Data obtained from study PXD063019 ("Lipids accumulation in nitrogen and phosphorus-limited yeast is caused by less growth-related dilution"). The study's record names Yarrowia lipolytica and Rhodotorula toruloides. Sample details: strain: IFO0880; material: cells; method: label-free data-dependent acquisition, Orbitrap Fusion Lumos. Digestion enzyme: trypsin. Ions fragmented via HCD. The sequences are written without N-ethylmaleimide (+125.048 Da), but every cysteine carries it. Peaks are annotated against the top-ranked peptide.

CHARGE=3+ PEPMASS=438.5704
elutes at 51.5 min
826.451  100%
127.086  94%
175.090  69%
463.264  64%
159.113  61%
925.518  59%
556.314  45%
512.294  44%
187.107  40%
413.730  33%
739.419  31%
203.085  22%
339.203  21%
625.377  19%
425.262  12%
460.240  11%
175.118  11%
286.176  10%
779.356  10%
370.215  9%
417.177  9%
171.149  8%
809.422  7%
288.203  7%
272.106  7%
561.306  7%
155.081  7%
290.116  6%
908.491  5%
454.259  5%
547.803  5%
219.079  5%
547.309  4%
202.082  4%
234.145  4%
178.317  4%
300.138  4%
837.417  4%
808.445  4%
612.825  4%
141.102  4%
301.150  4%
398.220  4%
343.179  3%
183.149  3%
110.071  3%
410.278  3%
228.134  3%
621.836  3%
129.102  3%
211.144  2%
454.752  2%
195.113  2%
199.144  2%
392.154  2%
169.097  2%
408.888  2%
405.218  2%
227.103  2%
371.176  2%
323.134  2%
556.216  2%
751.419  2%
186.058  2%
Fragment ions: y1 (175.12), y2 (288.20), y3 (425.26), y4 (512.29), y5 (625.38), y6 (739.42), y6(2+) (370.22), y7 (826.45), y7(2+) (413.73), y8 (925.52), y8(2+) (463.26), y10(2+) (556.31), y11(2+) (621.84), b2 (203.09), b3 (290.12), y7-H2O (808.45), y7-NH3 (809.42), y7-NH3(2+) (405.22), y8-NH3 (908.49), y8-H2O(2+) (454.26), y8-NH3(2+) (454.75), y10-H2O(2+) (547.31), y10-NH3(2+) (547.80), y11-H2O(2+) (612.83), b3-H2O (272.11), b4-H2O (371.18), a2 (175.09), internal-SV-CO (159.11), internal-SV-H2O (169.10), internal-VV-CO (171.15), internal-SV (187.11), internal-VV (199.14), internal-SN (202.08), internal-MS (219.08), internal-NL (228.13), internal-SVV (286.18), internal-VSN (301.15), Imm-H (110.07)
Ranking:
1) AMSVVSNLSHLR [99%]
PTMs: none | Elemental formula: C55H96N18O17S | Calculated monoisotopic mass: 1312.6922 Da | Mass error: -2.1 ppm | Share of listed intensity explained: 77% | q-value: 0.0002 | Residues whose order the peaks leave open: none